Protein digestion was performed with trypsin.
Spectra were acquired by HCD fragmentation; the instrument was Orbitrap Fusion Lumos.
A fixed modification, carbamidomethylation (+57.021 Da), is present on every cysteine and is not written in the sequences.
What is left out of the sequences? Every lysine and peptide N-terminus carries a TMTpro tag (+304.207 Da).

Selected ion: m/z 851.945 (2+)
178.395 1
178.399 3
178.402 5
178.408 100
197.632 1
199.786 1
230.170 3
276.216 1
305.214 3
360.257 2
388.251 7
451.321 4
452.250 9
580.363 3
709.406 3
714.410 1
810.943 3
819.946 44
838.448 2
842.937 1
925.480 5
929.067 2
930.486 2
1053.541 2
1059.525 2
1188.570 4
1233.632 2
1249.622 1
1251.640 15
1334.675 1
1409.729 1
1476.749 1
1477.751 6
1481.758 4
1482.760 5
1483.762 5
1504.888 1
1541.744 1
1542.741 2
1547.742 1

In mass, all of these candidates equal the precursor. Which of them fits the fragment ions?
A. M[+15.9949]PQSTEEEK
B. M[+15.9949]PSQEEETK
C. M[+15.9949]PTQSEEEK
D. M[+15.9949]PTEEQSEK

C, that is, M[+15.9949]PTQSEEEK.

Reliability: confident
Peak identities: y1 (451.321); y2 (580.363); y3 (709.406); y4 (838.448); y5 (925.480); y6 (1053.541); y8 (1251.640); b1 (452.250); y8-H2O (1233.632); b4-CH4SO (714.410); b6-CH4SO (930.486); b7-CH4SO (1059.525); b8-CH4SO (1188.570); parent-CH4SO^2 (819.946); parent-H2O^2 (842.937); whole tag (305.214)